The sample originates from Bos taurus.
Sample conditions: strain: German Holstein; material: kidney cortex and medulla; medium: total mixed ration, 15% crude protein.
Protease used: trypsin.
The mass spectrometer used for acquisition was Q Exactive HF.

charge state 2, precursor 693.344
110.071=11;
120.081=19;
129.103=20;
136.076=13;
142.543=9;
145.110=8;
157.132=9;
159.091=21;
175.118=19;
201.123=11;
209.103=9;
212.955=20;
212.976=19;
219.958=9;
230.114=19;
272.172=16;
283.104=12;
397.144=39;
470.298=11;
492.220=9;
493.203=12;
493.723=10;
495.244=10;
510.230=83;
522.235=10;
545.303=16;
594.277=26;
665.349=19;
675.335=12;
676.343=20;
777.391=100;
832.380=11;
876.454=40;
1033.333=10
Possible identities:
* [Gln->pyro-Glu]-QGGGNLVTMTTAPR, probability 99%
Modified residues: cyclisation to pyroglutamate on the N-terminus
Chemical formula: C57H96N18O20S
Calculated monoisotopic mass: 1384.6769 Da
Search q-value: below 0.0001
Explained peaks: 175.118 [y1]; 272.172 [y2]; 545.303 [y5]; 676.343 [y6]; 777.391 [y7]; 876.454 [y8]; 283.104 [b4]; 397.144 [b5]; 510.230 [b6]; 492.220 [b6-H2O]; 493.203 [b6-NH3]; 201.123 [VT internal]